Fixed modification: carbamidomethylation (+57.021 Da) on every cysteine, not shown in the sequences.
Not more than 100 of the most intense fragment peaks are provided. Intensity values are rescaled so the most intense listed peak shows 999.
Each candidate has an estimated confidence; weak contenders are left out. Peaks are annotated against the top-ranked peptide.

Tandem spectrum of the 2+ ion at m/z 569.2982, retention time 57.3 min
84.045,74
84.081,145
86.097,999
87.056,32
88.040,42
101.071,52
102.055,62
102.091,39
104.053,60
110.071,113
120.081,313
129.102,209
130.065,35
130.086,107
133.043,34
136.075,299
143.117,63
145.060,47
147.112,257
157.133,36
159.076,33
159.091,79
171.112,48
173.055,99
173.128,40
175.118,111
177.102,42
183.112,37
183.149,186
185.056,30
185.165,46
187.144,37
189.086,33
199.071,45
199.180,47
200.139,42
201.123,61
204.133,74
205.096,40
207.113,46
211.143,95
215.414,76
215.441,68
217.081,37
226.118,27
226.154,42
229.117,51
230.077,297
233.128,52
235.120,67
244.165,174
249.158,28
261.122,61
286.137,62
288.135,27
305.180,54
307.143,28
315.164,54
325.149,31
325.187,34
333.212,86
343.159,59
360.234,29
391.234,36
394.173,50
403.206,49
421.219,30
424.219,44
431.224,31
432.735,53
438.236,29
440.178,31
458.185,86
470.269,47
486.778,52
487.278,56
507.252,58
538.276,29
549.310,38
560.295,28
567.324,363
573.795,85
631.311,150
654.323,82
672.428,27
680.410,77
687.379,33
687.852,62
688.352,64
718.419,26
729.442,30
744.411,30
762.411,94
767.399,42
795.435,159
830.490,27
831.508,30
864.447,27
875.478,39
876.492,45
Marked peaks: 86.097 immonium L/I | 567.324 y5 | 230.077 b3 | 147.112 y1 | 129.102 y1-H2O | 795.435 y7 | 84.081 immonium K-NH3 | 110.071 immonium H | 130.086 y1-NH3 | 173.055 b2 | 333.212 y3 | 458.185 b5 | 680.410 y6 | 286.137 int GLD | 343.159 b4 | 315.164 a4 | 470.269 y4 | 145.060 a2 | 88.040 a1 | 549.310 y5-H2O | 325.149 b4-H2O | 440.178 b5-H2O | 421.219 int PHSV | 560.295 p-H2O++
Leading candidate: DGGLDIPHSVK (0.99)
Modifications: none
Theoretical neutral mass: 1136.5826 Da
Precursor mass error: -0.7 ppm
Explained intensity: 43%
Backbone bonds with an ion: 8 of 10
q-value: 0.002
Observed mass: 1136.582 Da
Termini: one end was not made by the enzyme
Order taken from the database: D1-G2, S9-V10

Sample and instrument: The sample was digested using trypsin. Instrument used: Q Exactive HF-X. Fragmentation used: HCD.